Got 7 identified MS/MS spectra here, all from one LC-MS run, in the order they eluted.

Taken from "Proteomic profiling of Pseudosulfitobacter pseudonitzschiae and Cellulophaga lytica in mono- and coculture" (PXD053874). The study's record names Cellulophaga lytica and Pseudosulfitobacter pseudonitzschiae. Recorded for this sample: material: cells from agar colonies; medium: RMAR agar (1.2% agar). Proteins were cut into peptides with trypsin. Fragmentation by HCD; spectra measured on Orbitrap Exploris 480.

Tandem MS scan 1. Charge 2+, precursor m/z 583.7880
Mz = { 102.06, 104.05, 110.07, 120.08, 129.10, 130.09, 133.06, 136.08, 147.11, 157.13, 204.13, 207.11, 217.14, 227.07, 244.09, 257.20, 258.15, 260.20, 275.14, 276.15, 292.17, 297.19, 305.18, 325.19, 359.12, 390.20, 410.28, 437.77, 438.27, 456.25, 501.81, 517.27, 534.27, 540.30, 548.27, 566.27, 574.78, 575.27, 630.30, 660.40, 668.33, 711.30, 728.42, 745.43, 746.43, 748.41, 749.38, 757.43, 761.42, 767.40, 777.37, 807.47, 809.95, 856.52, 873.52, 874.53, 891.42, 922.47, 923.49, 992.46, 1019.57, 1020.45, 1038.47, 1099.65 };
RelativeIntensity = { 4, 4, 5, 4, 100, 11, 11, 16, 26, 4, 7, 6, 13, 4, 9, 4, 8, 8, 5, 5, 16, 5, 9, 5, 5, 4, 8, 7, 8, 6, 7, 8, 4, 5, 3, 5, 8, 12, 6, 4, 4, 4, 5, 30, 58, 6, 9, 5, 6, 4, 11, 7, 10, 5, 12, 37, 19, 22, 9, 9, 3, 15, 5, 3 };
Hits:
* ALRDC[+71.0371]FNEK (confidence 0.90)
Protein's organism: Cellulophaga lytica
Fragment assignments:
147.11  y1
276.15  y2
390.20  y3
711.30  y5
548.27  y8++
456.25  b4
630.30  b5
777.37  b6
891.42  b7
1020.45  b8
129.10  y1-H2O
130.09  y1-NH3
258.15  y2-H2O
157.13  a2
749.38  a6
992.46  a8
574.78  p-H2O++
575.27  p-NH3++
102.06  E immonium
120.08  F immonium
Probable second peptide in the scan: DQDFNKITGK, charge 2, m/z 583.30; its peaks: y2 204.13, b2 244.09, y3 305.18, b3 359.12, y6 660.40, y7 807.47

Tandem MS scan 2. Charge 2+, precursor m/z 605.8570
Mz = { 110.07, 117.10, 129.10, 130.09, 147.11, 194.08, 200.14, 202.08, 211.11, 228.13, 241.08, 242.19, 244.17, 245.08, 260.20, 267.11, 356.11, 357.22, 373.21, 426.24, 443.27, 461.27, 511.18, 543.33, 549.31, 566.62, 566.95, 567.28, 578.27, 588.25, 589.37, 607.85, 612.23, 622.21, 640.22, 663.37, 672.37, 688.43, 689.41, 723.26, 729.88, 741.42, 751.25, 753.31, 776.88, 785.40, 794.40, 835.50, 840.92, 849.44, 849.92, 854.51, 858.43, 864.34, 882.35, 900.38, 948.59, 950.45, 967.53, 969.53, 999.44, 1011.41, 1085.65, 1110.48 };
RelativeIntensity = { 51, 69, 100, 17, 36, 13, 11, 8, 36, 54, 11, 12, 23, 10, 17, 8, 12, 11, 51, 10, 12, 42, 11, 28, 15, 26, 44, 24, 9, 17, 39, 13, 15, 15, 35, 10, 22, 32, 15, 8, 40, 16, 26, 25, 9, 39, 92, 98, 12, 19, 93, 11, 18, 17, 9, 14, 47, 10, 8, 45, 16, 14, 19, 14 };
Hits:
* LKDLGETPLPK (confidence 0.90)
Elemental formula: C55H95N13O17
Protein's organism: Cellulophaga lytica
Residues the ladder does not order: G5-L9
Fragment assignments:
147.11  y1
244.17  y2
741.42  y7
969.53  y9
549.31  y10++
242.19  b2
357.22  b3
129.10  y1-H2O
130.09  y1-NH3

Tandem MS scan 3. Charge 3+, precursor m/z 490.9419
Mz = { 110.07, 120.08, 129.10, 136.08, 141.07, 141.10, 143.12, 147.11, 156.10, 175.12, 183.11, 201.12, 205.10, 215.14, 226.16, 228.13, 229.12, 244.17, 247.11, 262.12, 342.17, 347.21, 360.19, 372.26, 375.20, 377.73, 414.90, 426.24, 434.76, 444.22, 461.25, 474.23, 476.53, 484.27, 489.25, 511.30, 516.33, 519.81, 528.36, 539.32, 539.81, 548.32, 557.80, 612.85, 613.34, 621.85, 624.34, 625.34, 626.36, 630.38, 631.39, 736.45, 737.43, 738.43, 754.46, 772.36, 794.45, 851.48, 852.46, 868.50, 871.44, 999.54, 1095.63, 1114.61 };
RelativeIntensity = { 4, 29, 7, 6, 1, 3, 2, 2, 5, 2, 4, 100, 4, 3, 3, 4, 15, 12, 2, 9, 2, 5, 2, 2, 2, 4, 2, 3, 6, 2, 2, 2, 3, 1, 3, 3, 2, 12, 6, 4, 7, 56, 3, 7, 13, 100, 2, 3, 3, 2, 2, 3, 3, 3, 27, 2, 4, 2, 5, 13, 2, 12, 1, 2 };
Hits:
* DIFGGLNPERKPK (confidence 0.99)
Elemental formula: C66H107N19O19
Protein's organism: Cellulophaga lytica
Residues the ladder does not order: D1-I2, G5-L6, P8-E9
Fragment assignments:
147.11  y1
244.17  y2
372.26  y3
528.36  y4
754.46  y6
377.73  y6++
868.50  y7
434.76  y7++
519.81  y9++
1095.63  y10
548.32  y10++
621.85  y11++
414.90  y11+++
229.12  b2
129.10  y1-H2O
226.16  y2-H2O
736.45  y6-H2O
737.43  y6-NH3
851.48  y7-NH3
426.24  y7-NH3++
511.30  y9-NH3++
539.32  y10-H2O++
539.81  y10-NH3++
612.85  y11-H2O++
613.34  y11-NH3++
201.12  a2
205.10  internal-FG
228.13  internal-LN
262.12  internal-FGG
342.17  internal-GGLN
375.20  internal-IFGG
120.08  F immonium

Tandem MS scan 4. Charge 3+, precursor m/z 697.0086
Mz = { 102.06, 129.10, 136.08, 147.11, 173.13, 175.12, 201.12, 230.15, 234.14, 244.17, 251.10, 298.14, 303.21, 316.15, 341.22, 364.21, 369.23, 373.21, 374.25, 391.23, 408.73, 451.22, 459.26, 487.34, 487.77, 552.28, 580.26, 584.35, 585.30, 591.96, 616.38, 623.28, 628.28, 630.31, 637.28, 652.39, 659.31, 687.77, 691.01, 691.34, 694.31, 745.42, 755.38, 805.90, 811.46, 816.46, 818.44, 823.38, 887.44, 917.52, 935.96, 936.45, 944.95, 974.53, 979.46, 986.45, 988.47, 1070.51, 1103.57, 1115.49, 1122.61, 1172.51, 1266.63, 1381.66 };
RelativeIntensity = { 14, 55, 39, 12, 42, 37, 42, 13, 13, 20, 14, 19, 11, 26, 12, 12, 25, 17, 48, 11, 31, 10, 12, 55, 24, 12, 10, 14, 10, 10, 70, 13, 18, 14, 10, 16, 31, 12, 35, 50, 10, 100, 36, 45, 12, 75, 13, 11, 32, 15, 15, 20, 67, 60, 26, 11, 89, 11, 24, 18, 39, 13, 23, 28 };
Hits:
* LSDYTKDYEGTAEEIAKR (confidence 0.99)
Elemental formula: C90H141N23O34
Protein's organism: Cellulophaga lytica
Residues the ladder does not order: none
Fragment assignments:
175.12  y1
303.21  y2
374.25  y3
487.34  y4
616.38  y5
745.42  y6
373.21  y6++
816.46  y7
408.73  y7++
459.26  y8++
974.53  y9
487.77  y9++
1103.57  y10
552.28  y10++
1266.63  y11
1381.66  y12
691.34  y12++
755.38  y13++
805.90  y14++
887.44  y15++
591.96  y15+++
944.95  y16++
630.31  y16+++
988.47  y17++
659.31  y17+++
201.12  b2
316.15  b3
580.26  b5
823.38  b7
986.45  b8
1115.49  b9
1172.51  b10
637.28  b11++
364.21  y6-H2O++
979.46  y17-H2O++
298.14  b3-H2O
628.28  b11-H2O++
173.13  a2
691.01  p-H2O+++
230.15  internal-TK
102.06  E immonium
136.08  Y immonium

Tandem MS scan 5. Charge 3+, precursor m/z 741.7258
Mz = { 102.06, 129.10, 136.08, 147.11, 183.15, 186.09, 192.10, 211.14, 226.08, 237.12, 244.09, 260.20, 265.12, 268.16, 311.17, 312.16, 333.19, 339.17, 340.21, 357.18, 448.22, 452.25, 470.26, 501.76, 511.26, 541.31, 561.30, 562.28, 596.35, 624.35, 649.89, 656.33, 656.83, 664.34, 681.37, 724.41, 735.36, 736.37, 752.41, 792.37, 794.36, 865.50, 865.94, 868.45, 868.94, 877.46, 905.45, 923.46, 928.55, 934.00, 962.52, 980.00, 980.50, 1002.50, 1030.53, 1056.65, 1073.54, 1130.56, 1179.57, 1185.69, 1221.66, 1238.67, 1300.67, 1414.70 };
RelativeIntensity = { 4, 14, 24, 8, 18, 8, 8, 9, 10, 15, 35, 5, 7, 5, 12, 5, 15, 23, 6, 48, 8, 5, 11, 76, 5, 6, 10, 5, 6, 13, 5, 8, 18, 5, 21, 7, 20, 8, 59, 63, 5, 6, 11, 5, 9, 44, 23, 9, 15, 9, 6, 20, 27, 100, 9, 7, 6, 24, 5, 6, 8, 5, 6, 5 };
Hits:
* ENLLPNKNGLGAPLGC[+71.0371]LDSAR (confidence 0.90)
Protein's organism: Cellulophaga lytica
Fragment assignments:
333.19  y3
448.22  y4
561.30  y5
792.37  y7
905.45  y8
1002.50  y9
501.76  y9++
1073.54  y10
1130.56  y11
1300.67  y13
1414.70  y14
877.46  y17++
934.00  y18++
244.09  b2
357.18  b3
470.26  b4
1221.66  b12
868.45  y17-H2O++
868.94  y17-NH3++
226.08  b2-H2O
339.17  b3-H2O
452.25  b4-H2O
664.34  b6-NH3
102.06  a1
183.15  internal-LP-CO
211.14  internal-LP
268.16  internal-PLG
511.26  internal-PNKNG
624.35  internal-PNKNGL

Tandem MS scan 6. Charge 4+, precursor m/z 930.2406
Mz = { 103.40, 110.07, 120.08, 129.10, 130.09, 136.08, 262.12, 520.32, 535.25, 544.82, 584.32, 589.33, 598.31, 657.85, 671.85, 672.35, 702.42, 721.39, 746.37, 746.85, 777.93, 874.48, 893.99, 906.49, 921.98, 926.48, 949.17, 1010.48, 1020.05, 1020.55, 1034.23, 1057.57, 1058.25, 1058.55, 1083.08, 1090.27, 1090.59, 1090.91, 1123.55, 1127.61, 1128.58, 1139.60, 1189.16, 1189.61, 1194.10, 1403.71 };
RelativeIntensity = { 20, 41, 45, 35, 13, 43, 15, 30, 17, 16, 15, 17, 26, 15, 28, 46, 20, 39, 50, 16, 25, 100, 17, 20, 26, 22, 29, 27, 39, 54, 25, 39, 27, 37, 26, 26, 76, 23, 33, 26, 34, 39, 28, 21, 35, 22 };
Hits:
* RVNILYDPSHFVLQQLDYIAFIDHYHPYIK (confidence 0.90)
Elemental formula: C178H257N43O45
Protein's organism: Cellulophaga lytica
Residues the ladder does not order: R1-D7, P8-S9, Q14-D17, Y18-I19, A20-H26, P27-K30
Fragment assignments:
520.32  y4
1403.71  y11
874.48  b7
1058.55  b9
598.31  b10++
671.85  b11++
721.39  b12++
777.93  b13++
1020.05  b17++
129.10  y1-H2O
130.09  y1-NH3
535.25  internal-HYHP
110.07  H immonium
120.08  F immonium
136.08  Y immonium
672.35  b11++ 13C
1020.55  b17++ 13C

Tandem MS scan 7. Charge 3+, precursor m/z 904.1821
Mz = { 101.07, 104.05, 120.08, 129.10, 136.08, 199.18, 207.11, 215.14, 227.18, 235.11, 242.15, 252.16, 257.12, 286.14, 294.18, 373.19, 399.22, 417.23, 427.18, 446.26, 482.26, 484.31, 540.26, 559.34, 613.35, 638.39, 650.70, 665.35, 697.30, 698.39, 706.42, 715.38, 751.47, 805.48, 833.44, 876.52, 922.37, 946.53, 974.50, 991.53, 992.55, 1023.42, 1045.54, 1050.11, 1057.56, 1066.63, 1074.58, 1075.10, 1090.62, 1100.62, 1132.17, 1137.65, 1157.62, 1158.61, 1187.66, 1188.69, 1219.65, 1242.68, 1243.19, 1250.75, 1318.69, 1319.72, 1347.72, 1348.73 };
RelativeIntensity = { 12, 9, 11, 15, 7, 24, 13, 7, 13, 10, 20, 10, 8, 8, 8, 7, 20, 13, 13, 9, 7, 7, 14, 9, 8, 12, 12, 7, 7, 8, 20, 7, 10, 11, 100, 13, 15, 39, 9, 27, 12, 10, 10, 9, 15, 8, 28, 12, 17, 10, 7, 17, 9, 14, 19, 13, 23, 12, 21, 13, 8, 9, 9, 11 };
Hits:
* ILGDITPEKVAILQEVDAVFIGELK (confidence 0.99)
Elemental formula: C125H208N28O38
Protein's organism: Cellulophaga lytica
Residues the ladder does not order: G3-D4, I5-T6, P7-V10, G22-K25
Fragment assignments:
446.26  y4
559.34  y5
706.42  y6
805.48  y7
876.52  y8
991.53  y9
1090.62  y10
1219.65  y11
1347.72  y12
1242.68  y23++
227.18  b2
399.22  b4
613.35  b6
1066.63  b10
1137.65  b11
1250.75  b12
129.10  y1-H2O
665.35  y12-H2O++
992.55  y18-NH3++
199.18  a2
286.14  internal-LGD
638.39  internal-PEKVAI
101.07  Q immonium
120.08  F immonium
1348.73  y12 13C